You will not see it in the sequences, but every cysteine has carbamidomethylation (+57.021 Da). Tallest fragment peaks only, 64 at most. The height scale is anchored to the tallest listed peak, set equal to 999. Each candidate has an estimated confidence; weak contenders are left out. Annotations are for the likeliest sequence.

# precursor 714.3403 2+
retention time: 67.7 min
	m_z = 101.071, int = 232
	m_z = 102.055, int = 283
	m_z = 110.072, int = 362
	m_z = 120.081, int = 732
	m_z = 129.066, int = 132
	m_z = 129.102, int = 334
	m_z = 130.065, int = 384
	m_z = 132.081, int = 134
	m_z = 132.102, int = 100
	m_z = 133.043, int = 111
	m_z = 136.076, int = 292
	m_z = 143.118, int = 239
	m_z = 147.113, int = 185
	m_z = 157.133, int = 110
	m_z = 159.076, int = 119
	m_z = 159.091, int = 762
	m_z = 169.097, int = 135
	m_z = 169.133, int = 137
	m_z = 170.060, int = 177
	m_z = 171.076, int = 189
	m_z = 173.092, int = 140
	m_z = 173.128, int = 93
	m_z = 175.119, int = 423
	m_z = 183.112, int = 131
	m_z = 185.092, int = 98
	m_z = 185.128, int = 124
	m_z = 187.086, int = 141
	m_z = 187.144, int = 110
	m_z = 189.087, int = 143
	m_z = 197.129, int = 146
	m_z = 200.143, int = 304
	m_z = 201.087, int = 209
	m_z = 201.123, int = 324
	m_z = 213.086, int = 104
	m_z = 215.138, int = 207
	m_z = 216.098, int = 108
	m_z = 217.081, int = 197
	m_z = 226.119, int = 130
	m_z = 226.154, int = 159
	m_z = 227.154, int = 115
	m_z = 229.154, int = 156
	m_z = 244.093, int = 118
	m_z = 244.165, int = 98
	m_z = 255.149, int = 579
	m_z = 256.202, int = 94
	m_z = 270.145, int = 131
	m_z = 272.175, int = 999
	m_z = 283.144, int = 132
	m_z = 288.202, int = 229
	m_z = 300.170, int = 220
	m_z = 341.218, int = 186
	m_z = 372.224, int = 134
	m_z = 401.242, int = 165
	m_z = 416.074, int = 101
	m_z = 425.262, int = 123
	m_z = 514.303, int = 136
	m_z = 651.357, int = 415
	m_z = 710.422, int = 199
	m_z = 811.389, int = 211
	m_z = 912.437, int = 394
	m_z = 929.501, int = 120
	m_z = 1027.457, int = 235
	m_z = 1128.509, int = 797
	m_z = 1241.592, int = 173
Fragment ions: y1 +R = 175.119, y2 +L = 288.202, y3 +H = 425.262, y5 +PE = 651.357, y6 +C = 811.389, y7 +T = 912.437, y8 +D = 1027.457, y9 +T = 1128.509, y10 +L = 1241.592, b2 +WL = 300.170, a2 = 272.175, imm. E = 102.055, imm. H = 110.072, imm. C(cam) = 133.043, imm. W = 159.091
Likeliest peptide: WLTDTCPEHLR
P(correct): 99%
Modified residues: only the fixed ones; Precursor error: -0.2 ppm; Explained intensity: 39%; Source protein: Tetraspanin (cd81a, Q6PFU1); Protein positions: 174-184; Taxon: Danio rerio

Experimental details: Source organism: Danio rerio. Recorded for this sample: material: whole larvae; time: 6 days post fertilization. Protease for the digest: trypsin. The spectra were recorded on Q Exactive.